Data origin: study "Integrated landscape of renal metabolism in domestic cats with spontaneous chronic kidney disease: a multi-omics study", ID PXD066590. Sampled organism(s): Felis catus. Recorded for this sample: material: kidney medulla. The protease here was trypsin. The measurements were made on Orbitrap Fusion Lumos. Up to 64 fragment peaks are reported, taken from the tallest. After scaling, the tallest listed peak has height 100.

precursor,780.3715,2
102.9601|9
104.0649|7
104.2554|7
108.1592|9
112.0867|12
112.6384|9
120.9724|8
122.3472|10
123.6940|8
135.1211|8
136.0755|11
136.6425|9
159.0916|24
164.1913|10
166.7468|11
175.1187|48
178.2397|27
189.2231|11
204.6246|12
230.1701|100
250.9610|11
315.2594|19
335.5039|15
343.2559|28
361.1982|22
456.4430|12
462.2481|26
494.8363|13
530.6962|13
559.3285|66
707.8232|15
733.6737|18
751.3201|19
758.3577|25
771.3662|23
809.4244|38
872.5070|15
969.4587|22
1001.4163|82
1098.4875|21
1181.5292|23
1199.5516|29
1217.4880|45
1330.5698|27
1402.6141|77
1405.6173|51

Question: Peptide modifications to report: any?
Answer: Yes, it has a TMT 6/10/11-plex tag on the N-terminus and carbamidomethylation on C6.

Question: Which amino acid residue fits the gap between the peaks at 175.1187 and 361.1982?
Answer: Gap 186.0795: tryptophan (W), residue mass 186.0793.

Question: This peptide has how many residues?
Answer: It has 10 residues.

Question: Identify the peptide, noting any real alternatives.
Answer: [TMT6plex]-LTDSYC[Carbamidomethyl]ETWR - firm, 99%

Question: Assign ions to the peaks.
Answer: 175.1187 -> y1, 361.1982 -> y2, 462.2481 -> y3, 751.3201 -> y5, 1001.4163 -> y7, 1217.4880 -> y9, 343.2559 -> b1, 559.3285 -> b3, 809.4244 -> b5, 969.4587 -> b6, 1098.4875 -> b7, 1199.5516 -> b8, 1181.5292 -> b8-H2O, 315.2594 -> a1, 771.3662 -> p-H2O(2+), 112.0867 -> immonium R-NH3, 136.0755 -> immonium Y, 159.0916 -> immonium W, 230.1701 -> intact tag